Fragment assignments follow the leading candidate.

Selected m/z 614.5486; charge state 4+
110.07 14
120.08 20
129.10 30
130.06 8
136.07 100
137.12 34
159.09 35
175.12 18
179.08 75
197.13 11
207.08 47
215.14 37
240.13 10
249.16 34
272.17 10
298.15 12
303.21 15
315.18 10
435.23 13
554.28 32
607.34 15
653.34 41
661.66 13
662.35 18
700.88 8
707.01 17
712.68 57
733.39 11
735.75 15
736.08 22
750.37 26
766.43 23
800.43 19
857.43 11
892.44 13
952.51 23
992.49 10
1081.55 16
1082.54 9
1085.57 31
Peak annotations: y1 175.12, y4 554.28, y5 653.34, y6 766.43, y7 952.51, y8 1081.55, y14(2+) 892.44, y18(3+) 712.68, y19(3+) 750.37, b1 207.08, a1 179.08, KW internal 315.18, immonium H 110.07, immonium Y 136.07, immonium W 159.09
Match: [+43.0058]-YIGTGHADTTKWEWLVNQHR, good
PTMs: carbamylation on the N-terminus; Formula: C110H159N33O32; Calculated monoisotopic mass: 2454.1829 Da; Precursor mass error: -7.2 ppm; Share of listed intensity explained: 55%; Observed mass: 2454.165 Da; Order not fixed by the main ion series: G3-H6, A7-W12, N17-H19

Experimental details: Species sampled: Homo sapiens. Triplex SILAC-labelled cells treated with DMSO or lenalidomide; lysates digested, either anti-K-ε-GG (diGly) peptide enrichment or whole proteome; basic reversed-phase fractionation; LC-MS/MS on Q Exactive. Experimental condition: extract: whole proteome; method: triplex SILAC (light/medium/heavy), basic reversed-phase fractionation, Q Exactive; silac mix: light lenalidomide 1 uM, medium lenalidomide 10 uM, heavy DMSO; fraction: 19. The proteins had been digested by trypsin. Tandem mass spectra were obtained by HCD.